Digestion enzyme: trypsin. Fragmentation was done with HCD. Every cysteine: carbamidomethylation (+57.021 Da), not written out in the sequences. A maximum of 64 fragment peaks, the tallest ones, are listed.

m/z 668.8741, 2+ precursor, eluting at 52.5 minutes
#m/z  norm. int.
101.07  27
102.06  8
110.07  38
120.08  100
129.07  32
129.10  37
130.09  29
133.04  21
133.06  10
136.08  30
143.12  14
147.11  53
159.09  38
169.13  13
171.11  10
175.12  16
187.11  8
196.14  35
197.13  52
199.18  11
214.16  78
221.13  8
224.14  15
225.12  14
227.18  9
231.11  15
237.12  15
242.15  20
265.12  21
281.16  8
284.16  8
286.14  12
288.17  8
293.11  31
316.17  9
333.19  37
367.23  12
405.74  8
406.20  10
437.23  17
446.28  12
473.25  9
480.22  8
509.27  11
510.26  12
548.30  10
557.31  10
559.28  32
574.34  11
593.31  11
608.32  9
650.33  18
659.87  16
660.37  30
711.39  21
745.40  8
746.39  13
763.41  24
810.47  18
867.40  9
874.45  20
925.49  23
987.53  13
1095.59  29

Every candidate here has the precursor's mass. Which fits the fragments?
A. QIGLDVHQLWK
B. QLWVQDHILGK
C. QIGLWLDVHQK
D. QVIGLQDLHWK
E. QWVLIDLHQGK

A, sequence QIGLDVHQLWK.

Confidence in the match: very strong
Labelled peaks: a1 = 101.07; imm H = 110.07; y1-H2O = 129.10; y1-NH3 = 130.09; internal IG-CO = 143.12; y1 = 147.11; imm W = 159.09; internal IG = 171.11; a2 = 214.16; b2-H2O = 224.14; b2-NH3 = 225.12; b2 = 242.15; b3-H2O = 281.16; internal GLD = 286.14; y2-NH3 = 316.17; y2 = 333.19; y6^2+ = 405.74; b8-H2O^2+ = 437.23; y3 = 446.28; internal DVHQ = 480.22; b5-H2O = 509.27; b5-NH3 = 510.26; y9^2+ = 548.30; y4-NH3 = 557.31; y4 = 574.34; y5 = 711.39; b7-H2O = 745.40; b7-NH3 = 746.39; b7 = 763.41; y7 = 925.49; b9-NH3 = 987.53; y9 = 1095.59